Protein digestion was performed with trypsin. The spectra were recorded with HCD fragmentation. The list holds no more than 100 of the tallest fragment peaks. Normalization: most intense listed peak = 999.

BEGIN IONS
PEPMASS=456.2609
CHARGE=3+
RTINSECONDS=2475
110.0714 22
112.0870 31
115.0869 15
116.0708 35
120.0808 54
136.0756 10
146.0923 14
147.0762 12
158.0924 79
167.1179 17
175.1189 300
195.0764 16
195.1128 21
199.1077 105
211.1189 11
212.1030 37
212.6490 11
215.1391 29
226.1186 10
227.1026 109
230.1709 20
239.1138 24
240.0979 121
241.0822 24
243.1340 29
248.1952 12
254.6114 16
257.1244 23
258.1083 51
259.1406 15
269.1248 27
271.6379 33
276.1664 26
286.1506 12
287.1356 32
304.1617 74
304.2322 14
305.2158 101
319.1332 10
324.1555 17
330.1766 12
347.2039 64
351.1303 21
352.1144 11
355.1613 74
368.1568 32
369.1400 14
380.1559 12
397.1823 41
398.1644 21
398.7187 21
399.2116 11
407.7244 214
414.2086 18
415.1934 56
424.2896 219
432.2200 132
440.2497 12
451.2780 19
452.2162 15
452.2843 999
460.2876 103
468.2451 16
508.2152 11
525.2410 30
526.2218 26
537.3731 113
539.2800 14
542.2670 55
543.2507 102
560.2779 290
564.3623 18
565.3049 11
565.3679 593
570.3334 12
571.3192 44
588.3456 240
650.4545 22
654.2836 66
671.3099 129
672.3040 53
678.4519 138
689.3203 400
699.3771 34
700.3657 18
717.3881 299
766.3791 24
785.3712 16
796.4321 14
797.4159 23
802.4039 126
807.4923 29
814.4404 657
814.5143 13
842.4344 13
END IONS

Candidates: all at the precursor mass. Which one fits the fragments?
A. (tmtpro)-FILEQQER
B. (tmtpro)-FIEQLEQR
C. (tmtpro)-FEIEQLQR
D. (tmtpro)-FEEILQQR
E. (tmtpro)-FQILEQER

The answer is A. Match counts for b and y ions: 10 for A, 5 for B, 2 for C, 2 for D and 4 for E.

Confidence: 99%
Peak identities: 452.2843 b1, 565.3679 b2, 689.3203 y5, 175.1189 y1, 560.2779 y4, 424.2896 a1, 678.4519 b3, 432.2200 y3, 671.3099 y5-H2O, 802.4039 y6, 240.0979 int(EQ-H2O), 537.3731 a2, 543.2507 y4-NH3, 305.2158 cleaved tag, 158.0924 y1-NH3, 304.1617 y2, 415.1934 y3-NH3, 542.2670 y4-H2O, 120.0808 immonium F, 258.1083 int(EQ), 271.6379 y4-H2O++, 287.1356 y2-NH3, 112.0870 immonium R-NH3, 215.1391 int(LE-CO), 807.4923 b4, 243.1340 int(LE), 257.1244 int(QQ), 650.4545 a3, 414.2086 y3-H2O, 785.3712 y6-NH3, 286.1506 y2-H2O